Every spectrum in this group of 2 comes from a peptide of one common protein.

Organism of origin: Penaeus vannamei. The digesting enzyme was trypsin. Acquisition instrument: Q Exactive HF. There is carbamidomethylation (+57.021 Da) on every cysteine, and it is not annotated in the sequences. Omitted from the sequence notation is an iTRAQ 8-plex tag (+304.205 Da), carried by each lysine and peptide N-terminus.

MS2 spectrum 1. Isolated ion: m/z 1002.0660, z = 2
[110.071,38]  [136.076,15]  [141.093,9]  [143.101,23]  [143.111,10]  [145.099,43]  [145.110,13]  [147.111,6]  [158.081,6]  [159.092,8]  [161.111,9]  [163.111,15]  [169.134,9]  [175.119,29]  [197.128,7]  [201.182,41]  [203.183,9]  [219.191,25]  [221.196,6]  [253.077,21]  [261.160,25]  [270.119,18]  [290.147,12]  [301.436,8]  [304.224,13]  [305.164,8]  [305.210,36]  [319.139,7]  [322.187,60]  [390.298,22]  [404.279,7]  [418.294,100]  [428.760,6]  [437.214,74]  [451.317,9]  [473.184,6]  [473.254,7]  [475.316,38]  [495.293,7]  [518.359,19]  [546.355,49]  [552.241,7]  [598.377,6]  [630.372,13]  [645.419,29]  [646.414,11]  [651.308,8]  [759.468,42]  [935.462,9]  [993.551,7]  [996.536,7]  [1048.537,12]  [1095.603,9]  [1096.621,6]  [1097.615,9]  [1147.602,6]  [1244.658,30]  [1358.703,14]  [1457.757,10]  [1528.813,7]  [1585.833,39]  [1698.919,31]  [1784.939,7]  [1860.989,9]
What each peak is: 169.13 int. PV-CO, 197.13 int. PV, 305.16 y(2)-NH3+, 305.21 whole tag, 322.19 y(2)+, 390.30 a(1)+, 418.29 b(1)+, 437.21 y(3)+, 475.32 b(2)+, 495.29 int. PVLNA, 518.36 a(3)+, 546.36 b(3)+, 552.24 y(4)+, 645.42 b(4)+, 651.31 y(5)+, 759.47 b(5)+, 935.46 y(8)+, 993.55 precursor-NH3++, 1048.54 y(9)+, 1147.60 y(10)+, 1244.66 y(11)+, 1358.70 y(12)+, 1457.76 y(13)+, 1528.81 y(14)+, 1585.83 y(15)+
Assignment: IGAVNPVLNAVVDDRF, probability 99%

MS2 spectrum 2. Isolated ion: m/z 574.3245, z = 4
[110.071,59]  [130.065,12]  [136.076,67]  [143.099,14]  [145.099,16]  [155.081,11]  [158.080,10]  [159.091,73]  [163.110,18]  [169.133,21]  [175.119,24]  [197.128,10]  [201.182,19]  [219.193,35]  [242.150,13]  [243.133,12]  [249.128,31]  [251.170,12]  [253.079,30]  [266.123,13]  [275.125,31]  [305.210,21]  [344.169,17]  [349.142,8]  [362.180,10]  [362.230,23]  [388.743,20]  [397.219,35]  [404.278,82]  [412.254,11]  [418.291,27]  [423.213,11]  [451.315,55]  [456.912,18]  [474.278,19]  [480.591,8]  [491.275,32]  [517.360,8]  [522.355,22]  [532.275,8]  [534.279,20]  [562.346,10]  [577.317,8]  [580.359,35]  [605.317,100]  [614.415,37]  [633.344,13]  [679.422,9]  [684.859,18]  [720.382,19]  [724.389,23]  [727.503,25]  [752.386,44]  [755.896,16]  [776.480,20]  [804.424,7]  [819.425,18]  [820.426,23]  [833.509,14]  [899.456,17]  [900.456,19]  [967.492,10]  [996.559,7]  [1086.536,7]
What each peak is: 110.07 imm H, 136.08 imm Y, 305.21 whole tag, 404.28 b(1)+, 451.32 y(1)+, 456.91 b(9)+++, 480.59 b(10)+++, 517.36 b(2)+, 522.36 y(2)+, 633.34 y(9)++, 684.86 b(9)++, 720.38 b(10)++, 755.90 b(11)++
Assignment: VLHFLDHSN[+0.9840]AAYVAK, probability 90%

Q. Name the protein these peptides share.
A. Fatty-acid amide hydrolase 2 (C7M84_015489, A0A3R7SM14).

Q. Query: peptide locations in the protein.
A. IGAVNPVLNAVVDDRF (173-188), VLHFLDHSNAAYVAK (387-401).

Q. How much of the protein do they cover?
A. Of 591 residues, they cover 31 (5%).